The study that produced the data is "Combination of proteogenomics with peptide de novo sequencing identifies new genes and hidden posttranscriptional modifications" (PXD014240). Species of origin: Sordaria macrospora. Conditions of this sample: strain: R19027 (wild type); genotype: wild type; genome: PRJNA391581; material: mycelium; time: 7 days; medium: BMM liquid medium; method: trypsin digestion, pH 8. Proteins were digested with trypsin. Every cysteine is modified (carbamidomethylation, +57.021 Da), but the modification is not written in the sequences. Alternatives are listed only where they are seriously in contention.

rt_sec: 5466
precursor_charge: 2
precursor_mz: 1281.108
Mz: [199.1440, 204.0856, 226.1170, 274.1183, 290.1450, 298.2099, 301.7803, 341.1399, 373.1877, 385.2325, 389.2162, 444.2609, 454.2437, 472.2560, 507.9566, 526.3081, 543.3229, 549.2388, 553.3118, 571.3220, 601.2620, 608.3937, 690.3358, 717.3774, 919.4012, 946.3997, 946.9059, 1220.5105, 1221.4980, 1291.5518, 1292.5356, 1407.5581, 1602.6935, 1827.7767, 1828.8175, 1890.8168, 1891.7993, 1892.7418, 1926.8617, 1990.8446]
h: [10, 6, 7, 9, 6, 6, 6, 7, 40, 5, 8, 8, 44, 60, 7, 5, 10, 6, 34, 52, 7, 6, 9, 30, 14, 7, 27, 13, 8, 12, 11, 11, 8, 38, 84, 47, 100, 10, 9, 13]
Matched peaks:
290.1450 → y2 +DR
389.2162 → y3 +V
690.3358 → y6 +SVD
919.4012 → y8 +ND
1220.5105 → y10 +WD
1291.5518 → y11 +A
1891.7993 → y16
946.3997 → y16++
1990.8446 → y17 +V
199.1440 → b2 +VV
472.2560 → b4 +SW
571.3220 → b5 +V
1602.6935 → y14-CH4SO
1926.8617 → y17-CH4SO
454.2437 → b4-H2O
553.3118 → b5-H2O
444.2609 → a4
543.3229 → a5
226.1170 → int(PQ)
274.1183 → int(SW)
373.1877 → int(VSW)
601.2620 → int(PQLM(ox)D)
Call: VVSWVVPQLM(ox)DAWDNDSVDVDR
Certainty: fairly confident
Other possibilities: none
Calculated monoisotopic mass: 2560.1904 Da
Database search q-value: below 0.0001
Taxon: Sordaria macrospora
Observed mass: 2560.201 Da
Residues the ladder does not order: S3-W4, P7-D11, W13-D14, N15-D16, S17-D19, D21-R22